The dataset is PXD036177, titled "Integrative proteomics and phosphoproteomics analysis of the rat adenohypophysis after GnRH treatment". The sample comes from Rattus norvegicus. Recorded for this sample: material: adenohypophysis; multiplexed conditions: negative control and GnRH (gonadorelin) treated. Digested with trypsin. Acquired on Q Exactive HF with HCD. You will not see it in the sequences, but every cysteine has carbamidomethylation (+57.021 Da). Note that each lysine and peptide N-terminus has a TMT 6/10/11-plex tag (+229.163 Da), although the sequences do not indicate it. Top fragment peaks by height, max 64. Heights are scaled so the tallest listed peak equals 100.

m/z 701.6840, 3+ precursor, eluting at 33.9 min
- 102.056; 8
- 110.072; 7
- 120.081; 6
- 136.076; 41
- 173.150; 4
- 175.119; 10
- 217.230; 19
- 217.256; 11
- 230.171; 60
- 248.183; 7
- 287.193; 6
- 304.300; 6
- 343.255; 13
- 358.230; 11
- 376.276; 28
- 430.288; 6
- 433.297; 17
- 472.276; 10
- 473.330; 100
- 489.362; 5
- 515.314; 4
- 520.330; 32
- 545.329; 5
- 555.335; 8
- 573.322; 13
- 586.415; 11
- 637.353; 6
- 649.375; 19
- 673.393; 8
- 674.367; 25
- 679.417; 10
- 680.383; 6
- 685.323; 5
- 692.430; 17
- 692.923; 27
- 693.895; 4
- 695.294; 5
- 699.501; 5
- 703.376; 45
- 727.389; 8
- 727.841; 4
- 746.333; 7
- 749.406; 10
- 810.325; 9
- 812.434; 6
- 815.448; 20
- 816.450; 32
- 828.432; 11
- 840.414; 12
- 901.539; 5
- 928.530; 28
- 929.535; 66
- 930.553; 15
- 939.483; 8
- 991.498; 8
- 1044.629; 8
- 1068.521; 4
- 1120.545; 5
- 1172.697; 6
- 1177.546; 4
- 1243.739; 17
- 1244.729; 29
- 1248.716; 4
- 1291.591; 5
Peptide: LPN[+0.9840]GDTYEGNYESGK
Reliability: 0.98
Lower-ranked matches: none
PTMs: deamidation on N3
Formula: C86[13C]8H141N19[15N]2O33
Precursor error: +4.4 ppm
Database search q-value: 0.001
From protein: Radial spoke head 1 homolog (Rsph1, A0A9K3Y812)
Protein positions: 38-52
Residues the ladder does not order: P2-N3
Identified fragments:
  230.171 intact tag
  136.076 imm(Y)
  520.330 y3
  376.276 y1
  649.375 y4
  433.297 y2
  343.255 b1
  828.432 b6
  727.389 b5
  991.498 b7
  102.056 imm(E)
  555.335 b3
  746.333 y11^2
  812.434 y5
  1120.545 b8
  1291.591 b10
  1177.546 b9